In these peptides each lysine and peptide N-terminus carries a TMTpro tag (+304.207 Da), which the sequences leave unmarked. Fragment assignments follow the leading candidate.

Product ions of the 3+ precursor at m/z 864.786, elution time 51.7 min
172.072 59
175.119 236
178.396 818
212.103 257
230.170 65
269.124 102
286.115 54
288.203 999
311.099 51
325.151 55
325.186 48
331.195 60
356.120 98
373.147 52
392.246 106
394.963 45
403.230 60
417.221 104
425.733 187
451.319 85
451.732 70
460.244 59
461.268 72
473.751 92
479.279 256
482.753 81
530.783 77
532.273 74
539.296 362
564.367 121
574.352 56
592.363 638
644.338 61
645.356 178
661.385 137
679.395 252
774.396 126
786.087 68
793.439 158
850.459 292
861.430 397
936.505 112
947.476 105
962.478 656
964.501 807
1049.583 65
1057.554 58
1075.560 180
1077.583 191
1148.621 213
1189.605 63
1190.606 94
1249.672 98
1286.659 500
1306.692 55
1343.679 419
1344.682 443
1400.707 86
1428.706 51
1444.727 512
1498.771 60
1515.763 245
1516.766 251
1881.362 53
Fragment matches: 175.119 (y1 +R), 288.203 (y2 +L), 403.230 (y3 +D), 532.273 (y4 +E), 645.356 (y5 +I), 774.396 (y6 +E), 861.430 (y7 +S), 962.478 (y8 +T), 1075.560 (y9 +L), 1189.605 (y10 +N), 1286.659 (y11 +P), 1343.679 (y12 +G), 1444.727 (y13 +T), 1515.763 (y14 +A), 392.246 (b1 +S), 479.279 (b2 +S), 592.363 (b3 +I), 679.395 (b4 +S), 793.439 (b5 +N), 850.459 (b6 +G), 964.501 (b7 +N), 1077.583 (b8 +L), 1148.621 (b9 +A), 1249.672 (b10 +T), 1306.692 (b11 +G), 461.268 (b2-H2O), 574.352 (b3-H2O), 661.385 (b4-H2O), 947.476 (b7-NH3), 564.367 (a3), 936.505 (a7), 172.072 (int. NG), 212.103 (int. PN), 269.124 (int. GPN), 286.115 (int. NGN), 325.186 (int. PNL), 373.147 (int. SNGN), 1344.682 (y12 isotope), 1516.766 (y14 isotope)
Proposed sequence: SSISNGNLATGPNLTSEIEDLR [high, 99%]
Elemental formula: C102[13C]7H183N29[15N]2O41
Calculated mass: 2591.3363 Da
Matched intensity: 77%
Cleavages seen: 21 of 21
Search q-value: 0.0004
From protein: Nucleoporin NUP1 (NUP1, P20676)
Protein's organism: Saccharomyces cerevisiae
Order taken from the database: none

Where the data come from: The biological material was derived from Saccharomyces cerevisiae. Cells harvested by centrifugation, rinsed with 20% TCA, digested, TMT-labelled and multiplexed; proteome and phosphopeptide-enriched fractions analysed on Orbitrap Fusion Lumos and Orbitrap Eclipse. Conditions of this sample: strain: W303; material: cells; genotype: wild type; medium: YEPD (yeast extract, peptone, glucose); method: TMT isobaric labelling. Proteins were digested with trypsin. Fragmentation: HCD.